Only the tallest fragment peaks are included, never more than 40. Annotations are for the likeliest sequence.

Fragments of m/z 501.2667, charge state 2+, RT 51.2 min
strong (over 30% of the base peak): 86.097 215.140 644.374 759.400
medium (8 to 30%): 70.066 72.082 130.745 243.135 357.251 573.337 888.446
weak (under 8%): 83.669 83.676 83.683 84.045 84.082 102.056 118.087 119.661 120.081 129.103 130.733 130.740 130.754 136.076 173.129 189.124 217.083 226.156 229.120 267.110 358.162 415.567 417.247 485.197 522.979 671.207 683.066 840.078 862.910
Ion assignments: 417.247 -> y3; 573.337 -> y5; 644.374 -> y6; 759.400 -> y7; 888.446 -> y8; 243.135 -> b2; 358.162 -> b3; 215.140 -> a2; 72.082 -> immonium V; 84.045 -> immonium E-18; 86.097 -> immonium L/I; 102.056 -> immonium E
First choice: LEDAGVREL (99%)
Elemental formula: C42H72N12O16
Calculated monoisotopic mass: 1000.5189 Da
Mass error: -0.1 ppm
Intensity explained: 74%
Backbone bonds with an ion: 5 of 8
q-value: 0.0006
Protein: Ribonuclease inhibitor (RNH1, P13489)
Species: Homo sapiens
Order not shown by the fragments: G5-V6, R7-L9

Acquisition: The sample analysed here came from Homo sapiens. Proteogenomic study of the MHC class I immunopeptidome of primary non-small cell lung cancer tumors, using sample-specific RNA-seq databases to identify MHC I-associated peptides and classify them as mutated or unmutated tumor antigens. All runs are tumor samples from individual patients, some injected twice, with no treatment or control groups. Experimental condition: material: lung tumor tissue; clinical group: non-small cell lung carcinoma; extract: MHC class I immunoprecipitation (W6/32), eluted peptides. The workflow contained no protease digestion step. The instrument used was orbitrap.